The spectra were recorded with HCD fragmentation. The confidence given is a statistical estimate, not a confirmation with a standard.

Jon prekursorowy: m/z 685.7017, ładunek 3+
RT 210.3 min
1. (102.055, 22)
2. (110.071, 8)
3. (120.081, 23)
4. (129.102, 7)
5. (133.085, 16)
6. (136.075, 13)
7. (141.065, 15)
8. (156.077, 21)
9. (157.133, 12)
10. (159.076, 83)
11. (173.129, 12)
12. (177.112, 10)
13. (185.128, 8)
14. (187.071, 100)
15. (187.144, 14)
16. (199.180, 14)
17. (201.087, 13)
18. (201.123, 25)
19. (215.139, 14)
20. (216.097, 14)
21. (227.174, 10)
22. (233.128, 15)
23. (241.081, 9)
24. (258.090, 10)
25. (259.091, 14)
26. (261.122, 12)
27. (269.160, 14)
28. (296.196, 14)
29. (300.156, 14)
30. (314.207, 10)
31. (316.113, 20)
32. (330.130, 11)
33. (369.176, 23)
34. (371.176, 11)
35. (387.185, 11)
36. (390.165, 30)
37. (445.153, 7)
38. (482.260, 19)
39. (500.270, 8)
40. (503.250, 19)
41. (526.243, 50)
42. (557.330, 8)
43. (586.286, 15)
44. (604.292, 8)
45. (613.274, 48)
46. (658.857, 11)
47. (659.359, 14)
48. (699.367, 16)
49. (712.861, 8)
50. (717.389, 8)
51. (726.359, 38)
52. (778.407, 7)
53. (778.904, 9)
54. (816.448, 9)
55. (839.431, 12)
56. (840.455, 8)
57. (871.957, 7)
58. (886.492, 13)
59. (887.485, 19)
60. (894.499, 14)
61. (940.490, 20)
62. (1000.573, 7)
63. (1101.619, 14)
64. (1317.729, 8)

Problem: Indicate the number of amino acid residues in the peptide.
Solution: The peptide has 18 residues.

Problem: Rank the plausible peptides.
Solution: GELSIIPYEITLLSPC(cam)LH (confidence 0.99)

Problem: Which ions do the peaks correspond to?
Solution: 156.077 = y1 | 269.160 = y2 | 526.243 = y4 | 613.274 = y5 | 726.359 = y6 | 940.490 = y8 | 778.407 = y13^2+ | 187.071 = b2 | 300.156 = b3 | 387.185 = b4 | 500.270 = b5 | 712.861 = y12-18^2+ | 369.176 = b4-18 | 482.260 = b5-18 | 159.076 = a2 | 173.129 = internal LS-28 | 187.144 = internal IT-28 | 199.180 = internal II-28 | 201.123 = internal LS | 215.139 = internal IT | 227.174 = internal II | 233.128 = internal PY-28 | 258.090 = internal PC(cam) | 261.122 = internal PY | 296.196 = internal LSI-18 | 314.207 = internal LSI | 371.176 = internal PC(cam)L | 390.165 = internal PYE | 503.250 = internal IPYE | 604.292 = internal PYEIT | 102.055 = imm(E) | 110.071 = imm(H) | 136.075 = imm(Y) | 778.904 = y13^2+ iso1

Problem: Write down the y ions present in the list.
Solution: y1, y2, y4, y5, y6, y8 and y13.